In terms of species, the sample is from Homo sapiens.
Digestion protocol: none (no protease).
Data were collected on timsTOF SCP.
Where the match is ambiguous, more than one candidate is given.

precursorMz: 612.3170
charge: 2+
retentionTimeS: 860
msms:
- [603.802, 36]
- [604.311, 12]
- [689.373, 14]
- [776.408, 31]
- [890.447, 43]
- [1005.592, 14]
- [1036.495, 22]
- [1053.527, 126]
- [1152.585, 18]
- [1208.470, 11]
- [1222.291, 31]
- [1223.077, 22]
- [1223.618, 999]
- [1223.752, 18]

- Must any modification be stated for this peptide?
  None to report.

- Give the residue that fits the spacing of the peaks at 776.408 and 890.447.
  With a residue mass of 114.043, asparagine (N) matches the gap of 114.039.

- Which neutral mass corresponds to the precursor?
  The m/z less the proton mass (1.00728), all multiplied by 2, is 1222.619 Da.

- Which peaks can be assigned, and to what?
  603.802 (parent-NH3++), 604.311 (parent-NH3++ iso1), 689.373 (y5), 776.408 (y6), 890.447 (y7), 1036.495 (y8-NH3), 1053.527 (y8), 1152.585 (y9), 1223.618 (parent)

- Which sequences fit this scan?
  AVYNSWKNNK, probability 99%

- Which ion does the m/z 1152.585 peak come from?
  It is y9 at m/z 1152.585: the last 9 residues (VYNSWKNNK), charge 1+.

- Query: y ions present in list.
  y5, y6, y7, y8 and y9.

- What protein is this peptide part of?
  ATP-dependent RNA helicase DHX8 (DHX8, Q14562), residues 1047 to 1056.